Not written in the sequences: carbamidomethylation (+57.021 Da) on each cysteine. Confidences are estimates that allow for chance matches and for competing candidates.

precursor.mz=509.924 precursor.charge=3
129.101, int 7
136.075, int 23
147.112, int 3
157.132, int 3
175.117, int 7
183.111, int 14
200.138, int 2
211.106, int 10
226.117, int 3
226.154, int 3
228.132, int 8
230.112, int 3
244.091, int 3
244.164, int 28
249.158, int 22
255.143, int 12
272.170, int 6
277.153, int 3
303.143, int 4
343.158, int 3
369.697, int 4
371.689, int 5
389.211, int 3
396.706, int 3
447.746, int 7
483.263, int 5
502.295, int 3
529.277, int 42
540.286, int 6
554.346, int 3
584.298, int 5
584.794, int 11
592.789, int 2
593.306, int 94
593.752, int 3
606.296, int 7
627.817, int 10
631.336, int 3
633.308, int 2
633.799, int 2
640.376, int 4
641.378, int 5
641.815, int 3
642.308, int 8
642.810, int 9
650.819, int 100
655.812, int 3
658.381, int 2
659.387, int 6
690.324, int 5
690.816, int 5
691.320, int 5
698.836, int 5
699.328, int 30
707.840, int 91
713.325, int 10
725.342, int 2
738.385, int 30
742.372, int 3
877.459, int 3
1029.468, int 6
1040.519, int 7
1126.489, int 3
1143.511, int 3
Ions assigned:
ion	m/z
y1 +R	175.117
y2 +P	272.170
y4 +PN	483.263
y5 +G	540.286
y7 +PT	738.385
y7^2	369.697
y8^2 +R	447.746
y9^2 +Y	529.277
y10^2 +Q	593.306
y11^2 +N[Deamidated]	650.819
y12^2 +N	707.840
b2 +LN	228.132
b3 +N[Deamidated]	343.158
y2-NH3	255.143
y8-NH3	877.459
y9-NH3	1040.519
y10-H2O^2	584.298
y10-NH3^2	584.794
y11-H2O^2	641.815
y11-NH3^2	642.308
y12-H2O^2	698.836
y12-NH3^2	699.328
b2-NH3	211.106
a2	200.138
int. N[Deamidated]Q	244.091
imm Y	136.075
y11-NH3^2 13C	642.810
What it could be:
  LNN[Deamidated]QYRPTGPNPR (99%)
Mods: deamidation on N3 | Calculated mass: 1526.7590 Da | Bond coverage: 10 of 12 | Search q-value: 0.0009 | Organism: Mus musculus | Measured neutral mass: 1526.750 Da

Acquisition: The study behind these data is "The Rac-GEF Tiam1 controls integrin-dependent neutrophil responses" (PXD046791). Species of origin: Mus musculus. GST-Rac1-G15A pull-down on glutathione beads from fMLP-treated neutrophils; short SDS-PAGE, in-gel trypsin digestion, high-pH reversed-phase fractionation into four fractions (Oasis HLB tips); nanoLC-MS/MS on Orbitrap with FAIMS-Pro. Sample details: material: neutrophils; treatment: fMLP; bait GST-Rac1-G15A; extract: GST-Rac1-G15A pull-down, high-pH reversed-phase fractions. The peptides come from proteins digested with trypsin. Acquired on Orbitrap Fusion Lumos with HCD.